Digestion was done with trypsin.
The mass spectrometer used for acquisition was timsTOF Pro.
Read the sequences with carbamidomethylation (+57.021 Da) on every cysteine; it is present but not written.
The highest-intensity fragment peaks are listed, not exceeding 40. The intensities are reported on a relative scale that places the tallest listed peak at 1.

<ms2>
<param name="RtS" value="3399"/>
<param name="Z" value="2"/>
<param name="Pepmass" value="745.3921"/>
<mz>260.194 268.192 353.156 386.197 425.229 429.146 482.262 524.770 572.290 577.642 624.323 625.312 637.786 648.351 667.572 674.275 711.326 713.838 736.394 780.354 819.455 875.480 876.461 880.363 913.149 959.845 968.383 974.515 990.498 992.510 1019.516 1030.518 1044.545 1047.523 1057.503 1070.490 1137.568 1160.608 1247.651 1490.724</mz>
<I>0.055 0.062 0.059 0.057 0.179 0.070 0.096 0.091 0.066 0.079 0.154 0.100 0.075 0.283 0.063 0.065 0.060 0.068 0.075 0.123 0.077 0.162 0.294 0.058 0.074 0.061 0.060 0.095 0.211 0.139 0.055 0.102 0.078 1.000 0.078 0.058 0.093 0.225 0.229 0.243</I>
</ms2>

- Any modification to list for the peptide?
  Yes. Modification entry: deamidation on N6.

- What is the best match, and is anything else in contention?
  EISIGN(deam)GGIGETTLK (prob. 95%)

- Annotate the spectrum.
  y2 (260.19); y6 (648.35); y9 (875.48); y10 (990.50); y11 (1047.52); y12 (1160.61); y13 (1247.65); y13++ (624.32); y12-NH3++ (572.29); b5-H2O (482.26); b8-H2O (711.33)

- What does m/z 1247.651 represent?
  The peak at m/z 1247.651 belongs to y13, i.e. the last 13 residues (SIGNGGIGETTLK), charge 1+.

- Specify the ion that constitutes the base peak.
  The m/z 1047.523 peak is y11, meaning the last 11 residues (GNGGIGETTLK), charge 1+.